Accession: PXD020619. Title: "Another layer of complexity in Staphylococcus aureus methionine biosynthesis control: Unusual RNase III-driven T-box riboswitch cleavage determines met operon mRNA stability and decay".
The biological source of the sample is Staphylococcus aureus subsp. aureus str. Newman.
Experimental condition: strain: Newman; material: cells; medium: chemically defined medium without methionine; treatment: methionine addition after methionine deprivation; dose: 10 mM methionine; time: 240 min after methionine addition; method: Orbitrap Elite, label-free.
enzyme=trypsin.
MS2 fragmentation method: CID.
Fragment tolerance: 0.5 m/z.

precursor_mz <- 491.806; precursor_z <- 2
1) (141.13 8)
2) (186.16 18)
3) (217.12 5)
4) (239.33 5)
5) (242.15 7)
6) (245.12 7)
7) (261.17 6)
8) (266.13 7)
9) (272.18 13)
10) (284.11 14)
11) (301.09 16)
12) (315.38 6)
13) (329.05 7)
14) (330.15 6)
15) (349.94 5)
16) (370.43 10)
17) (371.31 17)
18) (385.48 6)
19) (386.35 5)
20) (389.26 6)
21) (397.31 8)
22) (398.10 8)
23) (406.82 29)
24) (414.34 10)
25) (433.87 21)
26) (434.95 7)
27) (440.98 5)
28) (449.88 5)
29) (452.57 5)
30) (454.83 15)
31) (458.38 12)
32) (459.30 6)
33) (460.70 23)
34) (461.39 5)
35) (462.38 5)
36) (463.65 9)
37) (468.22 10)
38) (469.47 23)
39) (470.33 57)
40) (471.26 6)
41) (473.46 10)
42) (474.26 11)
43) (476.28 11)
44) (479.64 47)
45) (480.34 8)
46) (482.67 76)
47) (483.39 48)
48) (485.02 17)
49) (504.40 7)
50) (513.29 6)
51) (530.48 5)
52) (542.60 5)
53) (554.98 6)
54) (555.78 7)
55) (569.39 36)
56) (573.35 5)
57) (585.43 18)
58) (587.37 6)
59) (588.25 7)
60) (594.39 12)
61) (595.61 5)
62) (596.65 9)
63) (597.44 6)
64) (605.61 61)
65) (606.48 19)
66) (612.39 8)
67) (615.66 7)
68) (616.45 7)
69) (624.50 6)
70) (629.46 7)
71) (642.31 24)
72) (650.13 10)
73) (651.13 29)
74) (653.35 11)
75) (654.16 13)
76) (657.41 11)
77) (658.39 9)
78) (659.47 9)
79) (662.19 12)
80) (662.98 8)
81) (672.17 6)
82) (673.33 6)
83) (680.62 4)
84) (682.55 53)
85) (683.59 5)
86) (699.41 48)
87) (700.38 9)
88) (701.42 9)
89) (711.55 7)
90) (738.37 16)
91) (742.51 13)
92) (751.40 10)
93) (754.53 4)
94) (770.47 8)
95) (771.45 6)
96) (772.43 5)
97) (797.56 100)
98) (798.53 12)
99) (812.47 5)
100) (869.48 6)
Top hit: [+57.0215]-KDLVVVPR - 0.50; or K[+57.0215]DLVVVPR - 0.40
The peaks do not settle the modification site.
Measured neutral mass: 981.597 Da
Fragment ions under the best match: 186.16: b1, 272.18: y2, 284.11: b2-NH3, 301.09: b2, 371.31: y3, 397.31: b3-NH3, 414.34: b3, 470.33: y4, 471.26: y4 M+1, 482.67: prec-H2O(2+), 513.29: b4, 569.39: y5, 594.39: b5-H2O, 612.39: b5, 682.55: y6, 683.59: y6 M+1, 711.55: b6, 797.56: y7, 798.53: y7 M+1